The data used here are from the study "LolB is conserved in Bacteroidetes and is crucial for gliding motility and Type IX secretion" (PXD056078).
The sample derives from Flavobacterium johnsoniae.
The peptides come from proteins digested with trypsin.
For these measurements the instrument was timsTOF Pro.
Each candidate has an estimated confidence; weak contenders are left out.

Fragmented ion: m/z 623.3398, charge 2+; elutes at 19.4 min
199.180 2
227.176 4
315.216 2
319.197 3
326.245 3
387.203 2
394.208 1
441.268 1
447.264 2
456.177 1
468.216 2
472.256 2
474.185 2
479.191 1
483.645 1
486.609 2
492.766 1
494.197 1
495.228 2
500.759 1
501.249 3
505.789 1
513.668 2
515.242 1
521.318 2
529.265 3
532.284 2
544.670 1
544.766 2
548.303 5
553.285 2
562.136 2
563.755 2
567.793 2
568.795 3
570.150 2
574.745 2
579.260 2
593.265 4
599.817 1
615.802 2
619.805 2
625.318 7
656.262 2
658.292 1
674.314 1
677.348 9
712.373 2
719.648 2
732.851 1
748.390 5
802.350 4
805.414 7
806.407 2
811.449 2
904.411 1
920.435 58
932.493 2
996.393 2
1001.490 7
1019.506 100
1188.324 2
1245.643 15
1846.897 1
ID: LIVN[Deamidated]GAETQTAK
Estimated confidence: about even
Not ruled out: IIVN[Deamidated]GAETQTAK - about even
The I/L forms fit the peaks equally well.
Observed mass: 1244.665 Da
Identified fragments (first sequence):
199.180 2 a2
227.176 4 b2
315.216 2 unassigned
319.197 3 y3
326.245 3 b3
387.203 2 unassigned
394.208 1 y8-H2O++
441.268 1 b4
447.264 2 y4
456.177 1 unassigned
468.216 2 unassigned
472.256 2 unassigned
474.185 2 unassigned
479.191 1 unassigned
483.645 1 unassigned
486.609 2 unassigned
492.766 1 unassigned
494.197 1 unassigned
495.228 2 unassigned
500.759 1 unassigned
501.249 3 y10-H2O++
505.789 1 unassigned
513.668 2 unassigned
515.242 1 unassigned
521.318 2 unassigned
529.265 3 unassigned
532.284 2 unassigned
544.670 1 unassigned
544.766 2 unassigned
548.303 5 y5
553.285 2 unassigned
562.136 2 unassigned
563.755 2 unassigned
567.793 2 unassigned
568.795 3 unassigned
570.150 2 unassigned
574.745 2 unassigned
579.260 2 unassigned
593.265 4 unassigned
599.817 1 unassigned
615.802 2 unassigned
619.805 2 unassigned
625.318 7 unassigned
656.262 2 unassigned
658.292 1 unassigned
674.314 1 unassigned
677.348 9 y6
712.373 2 unassigned
719.648 2 unassigned
732.851 1 unassigned
748.390 5 y7
802.350 4 unassigned
805.414 7 y8
806.407 2 unassigned
811.449 2 unassigned
904.411 1 unassigned
920.435 58 y9
932.493 2 unassigned
996.393 2 unassigned
1001.490 7 y10-H2O
1019.506 100 y10
1188.324 2 unassigned
1245.643 15 unassigned
1846.897 1 unassigned